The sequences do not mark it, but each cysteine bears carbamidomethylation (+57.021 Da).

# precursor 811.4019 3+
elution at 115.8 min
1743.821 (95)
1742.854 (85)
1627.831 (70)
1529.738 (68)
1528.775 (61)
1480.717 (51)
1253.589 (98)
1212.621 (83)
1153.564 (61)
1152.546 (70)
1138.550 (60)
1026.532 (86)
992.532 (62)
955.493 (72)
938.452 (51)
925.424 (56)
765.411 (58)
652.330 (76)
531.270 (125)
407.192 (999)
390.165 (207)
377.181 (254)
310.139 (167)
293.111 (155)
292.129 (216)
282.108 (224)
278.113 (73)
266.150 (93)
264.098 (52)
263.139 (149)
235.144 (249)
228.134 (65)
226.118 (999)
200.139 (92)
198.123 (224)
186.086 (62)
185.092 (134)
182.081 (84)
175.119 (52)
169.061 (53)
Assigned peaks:
- y1 +Y, 182.081
- y2 +Q, 310.139
- y3 +P, 407.192
- b2 +VY, 263.139
- b3 +N, 377.181
- b9, 955.493
- b10 +A, 1026.532
- b11 +W, 1212.621
- b14 +STQ, 1528.775
- b15 +V, 1627.831
- b16 +D, 1742.854
- y2-H2O, 292.129
- y2-NH3, 293.111
- y3-NH3, 390.165
- a2, 235.144
- internal PS, 185.092
- internal PQ-CO, 198.123
- internal NL-CO, 200.139
- internal PQ, 226.118
- internal NL, 228.134
- internal YN, 278.113
Candidate: VYNLTGGIHAWSTQVDPSVPQY - almost certain
Modifications: none; Chemical formula: C111H162N28O34; Calculated mass: 2431.1808 Da; Explained intensity: 75%; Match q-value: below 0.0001; Measured neutral mass: 2431.184 Da; Order taken from the database: V1-Y2, L4-H9, S12-Q14, P17-V19

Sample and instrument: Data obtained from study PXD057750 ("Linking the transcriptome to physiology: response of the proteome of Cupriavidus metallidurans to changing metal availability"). This one is from Cupriavidus metallidurans CH34. Sample details: medium: Tris-buffered mineral salt medium with sodium gluconate. The proteins were cleaved with trypsin. Note that the data were acquired on Orbitrap Exploris 480 with HCD fragmentation.